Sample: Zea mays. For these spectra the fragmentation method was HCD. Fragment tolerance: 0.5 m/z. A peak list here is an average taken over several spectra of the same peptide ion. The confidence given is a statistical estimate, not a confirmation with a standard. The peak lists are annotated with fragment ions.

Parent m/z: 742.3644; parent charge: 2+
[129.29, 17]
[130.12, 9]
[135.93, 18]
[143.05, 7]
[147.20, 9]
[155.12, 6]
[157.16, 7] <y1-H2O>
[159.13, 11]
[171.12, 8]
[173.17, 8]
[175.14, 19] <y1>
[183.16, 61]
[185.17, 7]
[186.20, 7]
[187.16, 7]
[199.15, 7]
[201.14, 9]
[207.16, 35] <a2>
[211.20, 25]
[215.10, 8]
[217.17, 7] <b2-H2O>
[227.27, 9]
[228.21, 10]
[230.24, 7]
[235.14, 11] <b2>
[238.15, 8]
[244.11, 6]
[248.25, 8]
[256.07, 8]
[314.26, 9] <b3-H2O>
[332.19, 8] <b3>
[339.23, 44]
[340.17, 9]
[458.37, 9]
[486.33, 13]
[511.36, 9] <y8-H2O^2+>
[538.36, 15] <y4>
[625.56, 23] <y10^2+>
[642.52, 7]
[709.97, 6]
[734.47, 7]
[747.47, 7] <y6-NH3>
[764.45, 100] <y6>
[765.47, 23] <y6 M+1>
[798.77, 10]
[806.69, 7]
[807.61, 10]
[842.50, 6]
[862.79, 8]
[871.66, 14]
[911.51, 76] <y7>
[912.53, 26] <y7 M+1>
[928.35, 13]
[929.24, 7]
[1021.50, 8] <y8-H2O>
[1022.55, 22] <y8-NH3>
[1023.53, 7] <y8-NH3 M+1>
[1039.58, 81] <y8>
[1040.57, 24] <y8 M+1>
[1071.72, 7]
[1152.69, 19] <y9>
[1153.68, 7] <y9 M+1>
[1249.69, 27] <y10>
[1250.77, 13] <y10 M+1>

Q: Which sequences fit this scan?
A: SFPIQFPESFER 99%

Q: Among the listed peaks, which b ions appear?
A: b2 and b3.

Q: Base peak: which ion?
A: m/z: 764.45 | Ion: y6 | Description: the last 6 residues (PESFER), charge 1+